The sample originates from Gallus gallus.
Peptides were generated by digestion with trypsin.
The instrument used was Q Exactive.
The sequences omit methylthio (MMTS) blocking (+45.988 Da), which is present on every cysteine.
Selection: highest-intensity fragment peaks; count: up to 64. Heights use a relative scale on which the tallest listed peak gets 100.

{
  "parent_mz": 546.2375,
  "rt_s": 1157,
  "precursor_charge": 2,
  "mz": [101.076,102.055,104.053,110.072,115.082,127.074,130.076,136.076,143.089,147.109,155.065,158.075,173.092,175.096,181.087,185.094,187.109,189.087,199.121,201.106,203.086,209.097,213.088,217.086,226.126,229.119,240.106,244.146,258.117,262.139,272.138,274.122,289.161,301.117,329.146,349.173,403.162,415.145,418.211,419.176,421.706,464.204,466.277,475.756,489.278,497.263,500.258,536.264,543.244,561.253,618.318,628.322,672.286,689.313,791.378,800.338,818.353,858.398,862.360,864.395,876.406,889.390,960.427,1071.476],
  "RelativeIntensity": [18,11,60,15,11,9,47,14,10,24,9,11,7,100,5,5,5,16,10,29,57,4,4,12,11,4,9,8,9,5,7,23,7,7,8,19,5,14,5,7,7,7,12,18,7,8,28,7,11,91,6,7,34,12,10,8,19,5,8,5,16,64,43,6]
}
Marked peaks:
- 262.139: y2
- 349.173: y3
- 464.204: y4
- 561.253: y5
- 689.313: y6
- 818.353: y7
- 889.390: y8
- 960.427: y9
- 203.086: b2
- 274.122: b3
- 403.162: b4
- 543.244: y5-H2O
- 672.286: y6-NH3
- 800.338: y7-H2O
- 185.094: internal PD-CO
- 213.088: internal PD
- 329.146: internal AEQ
- 415.145: internal PDSD
- 102.055: E immonium
- 104.053: M immonium
Suggested sequence: MAAEQPDSDK
Probability correct: 99%
Other candidates: none close
Modifications: none
Formula: C43H70N12O19S
Monoisotopic mass: 1090.4601 Da
Precursor mass error: +0.3 ppm
Intensity explained: 46%
Backbone bonds with an ion: 8 of 9
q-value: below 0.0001
From protein: Prune exopolyphosphatase 1 (PRUNE1, A0A8V1A9L3)
Residues: 413-422
Neutral mass: 1090.460 Da